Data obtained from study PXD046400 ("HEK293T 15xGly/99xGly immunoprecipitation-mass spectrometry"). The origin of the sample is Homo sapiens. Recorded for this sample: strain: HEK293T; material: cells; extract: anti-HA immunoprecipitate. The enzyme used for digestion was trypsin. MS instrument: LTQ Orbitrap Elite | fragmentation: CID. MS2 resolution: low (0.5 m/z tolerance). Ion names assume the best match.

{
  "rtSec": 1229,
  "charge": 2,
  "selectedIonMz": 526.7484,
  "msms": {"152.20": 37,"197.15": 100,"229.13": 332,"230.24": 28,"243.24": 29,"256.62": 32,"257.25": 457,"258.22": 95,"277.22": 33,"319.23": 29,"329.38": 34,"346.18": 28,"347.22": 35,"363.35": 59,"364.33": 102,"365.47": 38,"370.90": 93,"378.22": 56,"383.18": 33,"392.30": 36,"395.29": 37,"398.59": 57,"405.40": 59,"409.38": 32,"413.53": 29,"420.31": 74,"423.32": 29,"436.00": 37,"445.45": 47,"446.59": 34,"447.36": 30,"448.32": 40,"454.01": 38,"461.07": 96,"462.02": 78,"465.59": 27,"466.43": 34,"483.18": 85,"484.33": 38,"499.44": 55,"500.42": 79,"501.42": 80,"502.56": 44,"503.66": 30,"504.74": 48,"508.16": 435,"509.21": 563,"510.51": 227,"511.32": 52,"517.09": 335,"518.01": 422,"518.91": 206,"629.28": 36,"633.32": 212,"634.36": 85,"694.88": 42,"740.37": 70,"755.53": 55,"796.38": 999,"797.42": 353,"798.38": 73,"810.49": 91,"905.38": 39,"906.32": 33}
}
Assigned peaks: [(229.13, "a2"), (257.25, "b2"), (347.22, "y3"), (392.30, "a3"), (420.31, "b3"), (461.07, "y4"), (518.01, "precursor-H2O++"), (633.32, "y6"), (634.36, "y6 13C"), (796.38, "y7"), (797.42, "y7 13C")]
Proposed peptides:
1) LE(+14.02)YGDNAEK: 0.85
2) something else: 0.15
Explained intensity: 43%; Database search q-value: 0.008; Order not fixed by the main ion series: L1-E2, G4-D5, A7-K9